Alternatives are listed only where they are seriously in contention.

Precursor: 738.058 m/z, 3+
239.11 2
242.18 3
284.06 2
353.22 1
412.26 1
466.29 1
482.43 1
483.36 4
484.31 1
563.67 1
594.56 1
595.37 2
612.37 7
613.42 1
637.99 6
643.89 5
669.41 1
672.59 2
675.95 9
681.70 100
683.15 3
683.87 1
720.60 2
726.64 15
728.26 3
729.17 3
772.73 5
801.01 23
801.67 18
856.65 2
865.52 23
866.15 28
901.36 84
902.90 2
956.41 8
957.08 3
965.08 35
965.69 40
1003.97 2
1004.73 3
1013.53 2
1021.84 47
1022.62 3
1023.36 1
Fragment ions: y13^2 = 772.73; y14^2 +G = 801.01; y15^2 +E = 865.52; y16^2 +A = 901.36; y17^2 +Q = 965.08; y17^3 = 643.89; y18^2 +L = 1021.84; y18^3 = 681.70; b5 = 483.36; b5^2 = 242.18; b6 +E = 612.37; y17-18^2 or y17-17^2 = 956.41; b5 iso1 = 484.31
Top hit: GILQAEGAEIINEENWGLKK (confidence 0.90)
Mods: none
Intensity explained: 68%
Protein match: Small ribosomal subunit protein bS6 (rpsF, Q8A5S5)
Residues: 28-47
Taxon: Bacteroides thetaiotaomicron

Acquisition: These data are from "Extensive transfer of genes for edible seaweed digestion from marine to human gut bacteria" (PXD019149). Source organism: Bacteroides thetaiotaomicron. Conditions of this sample: strain: 3731. Proteolysis was carried out with trypsin. Spectra from LTQ Orbitrap Classic, fragmentation method CID. The fragment scans are low resolution (about ±0.5 m/z).